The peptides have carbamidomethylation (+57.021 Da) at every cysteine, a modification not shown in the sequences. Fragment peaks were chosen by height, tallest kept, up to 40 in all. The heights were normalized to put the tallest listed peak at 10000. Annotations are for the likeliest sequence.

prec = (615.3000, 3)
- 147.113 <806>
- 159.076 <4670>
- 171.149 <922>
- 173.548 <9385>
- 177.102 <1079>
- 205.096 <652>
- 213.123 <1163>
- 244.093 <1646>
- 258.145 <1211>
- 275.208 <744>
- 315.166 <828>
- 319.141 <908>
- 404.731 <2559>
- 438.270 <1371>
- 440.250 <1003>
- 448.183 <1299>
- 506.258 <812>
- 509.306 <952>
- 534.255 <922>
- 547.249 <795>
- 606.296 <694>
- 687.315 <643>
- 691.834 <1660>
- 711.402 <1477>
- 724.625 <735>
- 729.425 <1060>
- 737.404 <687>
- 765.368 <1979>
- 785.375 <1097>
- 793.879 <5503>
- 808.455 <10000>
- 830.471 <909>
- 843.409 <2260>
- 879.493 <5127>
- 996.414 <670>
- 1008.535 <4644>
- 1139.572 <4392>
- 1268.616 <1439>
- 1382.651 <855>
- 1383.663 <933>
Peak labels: y1 (147.113) | y2 (275.208) | y3 (438.270) | y4 (509.306) | y6 (711.402) | y7 (808.455) | y7^2 (404.731) | y8 (879.493) | y8^2 (440.250) | y9 (1008.535) | y10 (1139.572) | y11 (1268.616) | y12 (1382.651) | y12^2 (691.834) | y13^2 (765.368) | y14^2 (793.879) | y15^2 (843.409) | b2 (159.076) | b3 (258.145) | b4 (315.166) | b7-H2O (687.315) | GF-CO internal (177.102) | GF internal (205.096) | NE internal (244.093) | GFN internal (319.141) | GFNE internal (448.183) | PTTAY internal (534.255) | y12 M+1 (1383.663)
Sequence: SAVGFNEMEAPTTAYKK (secure, 99%)
Modified residues: none; Elemental formula: C81H126N20O27S; Precursor error: -2.2 ppm; Bond coverage: 14 of 16; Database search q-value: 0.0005; Protein: Hematopoietic lineage cell-specific protein (Hcls1, P49710); Position in protein: 208-224; Organism: Mus musculus; Residues the ladder does not order: S1-A2

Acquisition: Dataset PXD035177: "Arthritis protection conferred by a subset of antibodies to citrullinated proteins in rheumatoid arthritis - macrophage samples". The sample was prepared from Mus musculus. Experimental condition: material: macrophage protein extract; treatment: LPS stimulation overnight; dose: 500 ng/ml LPS; extract: immunoprecipitation with biotinylated monoclonal antibody. The proteins had been digested by trypsin. Note that the data were acquired on Orbitrap Fusion Lumos with HCD fragmentation.